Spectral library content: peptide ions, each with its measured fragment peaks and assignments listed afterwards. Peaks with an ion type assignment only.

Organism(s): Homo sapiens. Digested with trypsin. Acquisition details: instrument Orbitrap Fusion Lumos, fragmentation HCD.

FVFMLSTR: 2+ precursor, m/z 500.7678
  754.3906 999 "y(6)"
  219.1485 584 "a(2)"
  120.0800 446 "immonium F"
  247.1433 249 "b(2)"
  476.2824 249 "y(4)"
  607.3229 207 "y(5)"
  363.1994 79 "y(3)"
  251.1206 75 "int. FM-CO"
  853.4510 67 "y(7)"
  175.1185 51 "y(1)"
  279.1133 37 "int. FM"
  394.2133 30 "b(3)"
  346.1715 26 "y(3)-NH3"
Match confidence: 99%

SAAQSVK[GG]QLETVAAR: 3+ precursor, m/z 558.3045
  646.3547 999 "y(6)"
  517.3109 876 "y(5)"
  759.4413 732 "y(7)"
  159.0759 490 "b(2)"
  317.1931 385 "y(3)"
  1129.6196 328 "y(9)"
  887.4890 323 "y(8)"
  175.1191 307 "y(1)"
  230.1138 297 "b(3)"
  565.3174 257 "y(9)^2"
  416.2629 248 "y(4)"
  713.8972 237 "y(12)-NH3^2"
  658.3622 197 "y(11)^2"
  271.1411 190 "int. AAQ"
  201.1232 175 "int. TV"
Match confidence: 99%

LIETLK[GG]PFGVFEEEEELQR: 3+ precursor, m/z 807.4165
  1608.7505 999 "y(13)"
  199.1802 776 "a(2)"
  1208.5472 615 "y(9)"
  932.4372 467 "y(7)"
  1061.4652 351 "y(8)"
  925.9445 344 "y(14)^2"
  227.1753 328 "b(2)"
  804.8814 299 "y(13)^2"
  457.2713 297 "b(4)"
  803.3894 283 "y(6)"
  674.3508 242 "y(5)"
  1097.5317 232 "y(17)^2"
  175.1196 216 "y(1)"
  548.2870 200 "int. PFGVF"
  1590.7532 192 "y(13)-H2O"
  356.2284 172 "int. LK[GG]"
  303.1757 141 "y(2)"
Match confidence: 99%

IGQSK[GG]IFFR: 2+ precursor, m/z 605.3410
  911.5096 999 "y(6)"
  1096.5859 587 "y(8)"
  469.2555 450 "y(3)"
  322.1862 340 "y(2)"
  582.3404 334 "y(4)"
  175.1190 275 "y(1)"
  824.4808 230 "y(5)"
Match confidence: 99%